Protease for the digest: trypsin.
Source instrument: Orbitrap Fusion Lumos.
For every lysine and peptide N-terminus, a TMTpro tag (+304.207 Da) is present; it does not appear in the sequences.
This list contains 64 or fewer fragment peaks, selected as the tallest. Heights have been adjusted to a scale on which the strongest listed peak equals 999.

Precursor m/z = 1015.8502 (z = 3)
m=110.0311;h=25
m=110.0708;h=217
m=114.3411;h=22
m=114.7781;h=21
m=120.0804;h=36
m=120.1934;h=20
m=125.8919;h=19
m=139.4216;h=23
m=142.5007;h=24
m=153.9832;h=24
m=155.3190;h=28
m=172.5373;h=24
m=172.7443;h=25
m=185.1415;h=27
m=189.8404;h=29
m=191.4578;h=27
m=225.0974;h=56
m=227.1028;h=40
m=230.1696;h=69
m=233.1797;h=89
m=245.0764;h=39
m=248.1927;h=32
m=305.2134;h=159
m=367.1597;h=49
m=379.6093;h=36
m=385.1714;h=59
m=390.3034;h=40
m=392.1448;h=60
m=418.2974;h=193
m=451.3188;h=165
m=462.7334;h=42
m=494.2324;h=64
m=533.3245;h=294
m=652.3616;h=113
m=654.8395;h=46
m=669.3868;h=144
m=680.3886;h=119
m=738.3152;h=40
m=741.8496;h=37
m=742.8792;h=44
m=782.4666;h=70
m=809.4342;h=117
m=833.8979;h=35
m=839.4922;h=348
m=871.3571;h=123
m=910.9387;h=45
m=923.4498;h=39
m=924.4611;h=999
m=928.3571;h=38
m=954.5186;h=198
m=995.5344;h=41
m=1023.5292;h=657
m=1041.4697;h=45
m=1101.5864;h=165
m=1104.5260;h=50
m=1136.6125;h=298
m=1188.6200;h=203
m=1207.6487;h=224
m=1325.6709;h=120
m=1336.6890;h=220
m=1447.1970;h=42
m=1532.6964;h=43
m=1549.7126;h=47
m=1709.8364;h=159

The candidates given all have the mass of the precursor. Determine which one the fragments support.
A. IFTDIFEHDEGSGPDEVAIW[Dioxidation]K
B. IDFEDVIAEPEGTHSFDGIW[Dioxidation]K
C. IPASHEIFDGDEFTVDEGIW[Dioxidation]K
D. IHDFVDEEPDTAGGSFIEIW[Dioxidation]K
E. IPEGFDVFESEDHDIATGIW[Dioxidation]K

IDFEDVIAEPEGTHSFDGIW[Dioxidation]K (B).

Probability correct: 90%
Annotation: immonium H 110.0708; immonium F 120.0804; internal HS 225.0974; internal EP 227.1028; internal ED 245.0764; cleaved tag 305.2134; internal PEGT 385.1714; a1 390.3034; internal DFE 392.1448; b1 418.2974; y1 451.3188; b2 533.3245; y2-NH3 652.3616; y2 669.3868; b3 680.3886; y3 782.4666; b4 809.4342; y4 839.4922; y13-H2O 2+ 910.9387; b5 924.4611; y5 954.5186; a6 995.5344; b6 1023.5292; y6 1101.5864; b7 1136.6125; y7 1188.6200; b8 1207.6487; y8 1325.6709; b9 1336.6890; y12 1709.8364